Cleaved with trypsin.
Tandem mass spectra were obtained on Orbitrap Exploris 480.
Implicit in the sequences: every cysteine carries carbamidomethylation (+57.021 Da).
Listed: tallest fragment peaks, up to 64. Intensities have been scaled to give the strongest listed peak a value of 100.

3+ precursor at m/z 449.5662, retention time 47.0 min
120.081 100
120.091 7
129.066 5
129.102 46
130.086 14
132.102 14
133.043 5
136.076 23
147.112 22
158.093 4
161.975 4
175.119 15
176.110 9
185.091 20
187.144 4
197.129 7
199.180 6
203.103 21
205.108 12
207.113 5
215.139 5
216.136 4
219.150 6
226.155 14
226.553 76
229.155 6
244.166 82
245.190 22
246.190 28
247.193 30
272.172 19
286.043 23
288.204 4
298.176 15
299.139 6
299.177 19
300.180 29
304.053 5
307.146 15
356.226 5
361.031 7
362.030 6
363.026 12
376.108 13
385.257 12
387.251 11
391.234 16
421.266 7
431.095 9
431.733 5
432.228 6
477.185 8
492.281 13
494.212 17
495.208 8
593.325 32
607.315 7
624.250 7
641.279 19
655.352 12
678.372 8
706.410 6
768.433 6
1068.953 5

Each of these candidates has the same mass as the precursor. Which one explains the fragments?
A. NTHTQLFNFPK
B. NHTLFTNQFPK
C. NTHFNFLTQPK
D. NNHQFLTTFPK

D, i.e. NNHQFLTTFPK.

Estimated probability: 0.99
Ions assigned:
immonium F 120.081
y_1-H2O 129.102
y_1-NH3 130.086
y_1 147.112
y_2-H2O 226.155
y_2 244.166
y_3 391.234
b_4-NH3 477.185
y_4 492.281
b_4 494.212
y_5 593.325
b_5-NH3 624.250
b_5 641.279
y_6 706.410